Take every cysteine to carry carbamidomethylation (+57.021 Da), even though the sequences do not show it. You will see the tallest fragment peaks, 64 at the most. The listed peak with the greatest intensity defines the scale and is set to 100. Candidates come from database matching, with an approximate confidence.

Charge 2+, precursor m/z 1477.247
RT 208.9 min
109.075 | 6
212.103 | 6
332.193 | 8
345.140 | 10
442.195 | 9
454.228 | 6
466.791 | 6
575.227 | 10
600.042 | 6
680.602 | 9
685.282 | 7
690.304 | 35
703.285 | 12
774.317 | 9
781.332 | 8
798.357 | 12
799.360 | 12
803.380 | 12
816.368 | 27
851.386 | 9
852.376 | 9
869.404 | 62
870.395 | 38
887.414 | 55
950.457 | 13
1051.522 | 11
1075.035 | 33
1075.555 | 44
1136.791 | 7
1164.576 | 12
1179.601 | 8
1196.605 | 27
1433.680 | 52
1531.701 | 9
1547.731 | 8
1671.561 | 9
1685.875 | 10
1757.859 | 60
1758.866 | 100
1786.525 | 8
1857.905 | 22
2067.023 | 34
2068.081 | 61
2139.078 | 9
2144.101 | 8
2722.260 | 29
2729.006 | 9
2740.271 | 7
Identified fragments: 332.193: y3+, 690.304: y7+, 803.380: y8+, 950.457: y9+, 1051.522: y10+, 1164.576: y11+, 1433.680: y14+, 1547.731: y15+, 1757.859: y17+, 2067.023: y20+, 575.227: b6+, 703.285: b7+, 816.368: b8+, 887.414: b9+, 1196.605: b12+, 212.103: b3-H2O+, 442.195: b5-H2O+, 685.282: b7-H2O+, 798.357: b8-H2O+, 799.360: b8-NH3+, 869.404: b9-H2O+, 870.395: b9-NH3+, 1179.601: b12-NH3+, 345.140: int(TDQ), 1758.866: y17+ isotope
Potential peptides:
1. GTAETDQLAPIVPLNPGDLTFLGGEDGQK 0.90
Modified residues: none; Chemical formula: C129H205N33O46; Share of listed intensity explained: 66%; Bonds covered: 13 of 28; Source protein: Mediator of RNA polymerase II transcription subunit 12 (MED12, Q93074); Residues: 786-814; Taxon: Homo sapiens

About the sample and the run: The sample material stems from Homo sapiens. The peptides come from proteins digested with trypsin. Tandem mass spectra were obtained by HCD.